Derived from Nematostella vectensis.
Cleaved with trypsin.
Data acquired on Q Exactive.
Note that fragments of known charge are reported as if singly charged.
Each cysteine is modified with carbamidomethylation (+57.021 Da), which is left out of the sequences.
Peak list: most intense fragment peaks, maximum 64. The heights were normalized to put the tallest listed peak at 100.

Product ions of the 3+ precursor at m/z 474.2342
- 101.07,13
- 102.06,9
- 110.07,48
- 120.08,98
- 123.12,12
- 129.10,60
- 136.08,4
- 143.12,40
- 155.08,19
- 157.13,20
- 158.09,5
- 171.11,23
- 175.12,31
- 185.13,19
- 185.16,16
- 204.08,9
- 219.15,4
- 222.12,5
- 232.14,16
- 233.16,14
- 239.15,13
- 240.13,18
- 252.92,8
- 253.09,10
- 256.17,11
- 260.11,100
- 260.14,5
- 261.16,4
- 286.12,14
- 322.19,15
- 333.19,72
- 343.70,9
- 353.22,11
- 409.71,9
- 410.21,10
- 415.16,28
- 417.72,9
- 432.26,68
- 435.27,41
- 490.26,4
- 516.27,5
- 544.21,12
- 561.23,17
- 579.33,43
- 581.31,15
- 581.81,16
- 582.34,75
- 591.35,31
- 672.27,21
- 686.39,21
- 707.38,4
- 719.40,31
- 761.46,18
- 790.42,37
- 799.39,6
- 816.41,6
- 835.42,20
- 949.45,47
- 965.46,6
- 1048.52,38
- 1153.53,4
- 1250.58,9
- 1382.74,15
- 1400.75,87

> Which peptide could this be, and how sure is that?
VAPGMEEQFVTGR (prob. 0.99)

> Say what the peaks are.
120.08: imm F; 333.19: y3; 432.26: y4; 579.33: y5; 143.12: a2; 175.12: y1; 415.16: int. PGME; 171.11: b2; 672.27: int. PGMEEQ; 232.14: y2; 286.12: int. PGM; 101.07: imm Q; 544.21: int. PGMEE; 410.21: y7-17^2; 409.71: y7-18^2; 1250.58: y11; 102.06: imm E; 965.46: y8; 158.09: y1-17; 707.38: y6; 1153.53: y10

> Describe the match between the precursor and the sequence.
The calculated m/z comes out at 474.2345, for an error of -0.6 ppm.